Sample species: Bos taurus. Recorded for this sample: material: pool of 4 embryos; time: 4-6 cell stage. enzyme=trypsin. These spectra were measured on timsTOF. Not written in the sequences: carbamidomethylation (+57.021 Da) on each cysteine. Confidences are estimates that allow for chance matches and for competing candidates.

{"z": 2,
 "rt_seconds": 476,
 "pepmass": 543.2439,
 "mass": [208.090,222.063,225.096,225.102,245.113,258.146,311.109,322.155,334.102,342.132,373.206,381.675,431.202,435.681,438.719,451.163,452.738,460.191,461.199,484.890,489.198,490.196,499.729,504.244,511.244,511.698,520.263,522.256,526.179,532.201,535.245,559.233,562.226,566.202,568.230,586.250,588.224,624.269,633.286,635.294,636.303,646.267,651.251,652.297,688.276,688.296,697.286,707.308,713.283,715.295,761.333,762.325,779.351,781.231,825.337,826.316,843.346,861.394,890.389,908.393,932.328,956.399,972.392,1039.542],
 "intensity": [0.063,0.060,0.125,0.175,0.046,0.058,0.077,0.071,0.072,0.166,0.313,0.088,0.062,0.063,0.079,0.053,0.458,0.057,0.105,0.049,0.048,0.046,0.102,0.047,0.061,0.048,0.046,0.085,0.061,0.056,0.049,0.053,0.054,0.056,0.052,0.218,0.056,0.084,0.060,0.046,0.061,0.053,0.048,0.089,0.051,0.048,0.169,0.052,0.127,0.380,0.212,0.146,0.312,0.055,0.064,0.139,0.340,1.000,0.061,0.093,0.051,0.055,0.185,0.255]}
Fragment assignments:
ion	m/z
y(7)	861.394
y(3)	373.206
PEDFP internal	586.250
b(6)	713.283
b(2)	225.096
y(8)²⁺	499.729
y(7)²⁺	431.202
y(2)-H2O	258.146
PEDF internal	489.198
y(5)	635.294
Match: SHPEDFPEK
Probability correct: 0.99
PTMs: none
Calculated monoisotopic mass: 1084.4825 Da
Error: -8.6 ppm
Matched intensity: 28%
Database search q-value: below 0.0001
From protein: NADH dehydrogenase [ubiquinone] 1 subunit C2 (NDUFC2, Q02827)
Position in protein: 96-104